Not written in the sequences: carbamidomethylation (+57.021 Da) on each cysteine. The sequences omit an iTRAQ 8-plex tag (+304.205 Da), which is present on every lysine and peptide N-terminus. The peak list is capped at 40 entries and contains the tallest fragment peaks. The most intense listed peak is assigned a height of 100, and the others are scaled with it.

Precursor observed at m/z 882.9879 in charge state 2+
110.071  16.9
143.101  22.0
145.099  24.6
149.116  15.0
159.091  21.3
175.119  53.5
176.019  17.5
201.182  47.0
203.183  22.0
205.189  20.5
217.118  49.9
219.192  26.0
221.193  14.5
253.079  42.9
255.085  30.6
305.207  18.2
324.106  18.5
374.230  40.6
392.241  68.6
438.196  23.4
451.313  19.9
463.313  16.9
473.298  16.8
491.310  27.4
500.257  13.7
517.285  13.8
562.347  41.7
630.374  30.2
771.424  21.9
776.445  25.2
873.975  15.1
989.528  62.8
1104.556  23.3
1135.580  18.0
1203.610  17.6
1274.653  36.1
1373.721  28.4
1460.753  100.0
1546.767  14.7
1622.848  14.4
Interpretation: SVAVDMVEIWGVR
Assignment confidence: high, 99%
Chemical formula: C72[13C]7H129N20[15N]O22S | Monoisotopic mass: 1763.9547 Da | Share of listed intensity explained: 46% | Bond coverage: 8 of 12 | Organism: Penaeus vannamei | Measured neutral mass: 1763.961 Da | Termini: one end was not made by the enzyme
Fragment ions: [(159.091, "imm(W)"), (175.119, "y1"), (392.241, "b1"), (463.313, "a2"), (473.298, "b2-H2O"), (491.310, "b2"), (500.257, "y4-NH3"), (517.285, "y4"), (562.347, "b3"), (630.374, "y5"), (776.445, "b5"), (873.975, "parent-H2O++"), (989.528, "y8"), (1104.556, "y9"), (1135.580, "b8"), (1203.610, "y10"), (1274.653, "y11"), (1373.721, "y12")]

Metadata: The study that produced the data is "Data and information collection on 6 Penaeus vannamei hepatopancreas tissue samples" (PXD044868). Organism: Penaeus vannamei. The digestion used trypsin. Instrument = Q Exactive HF.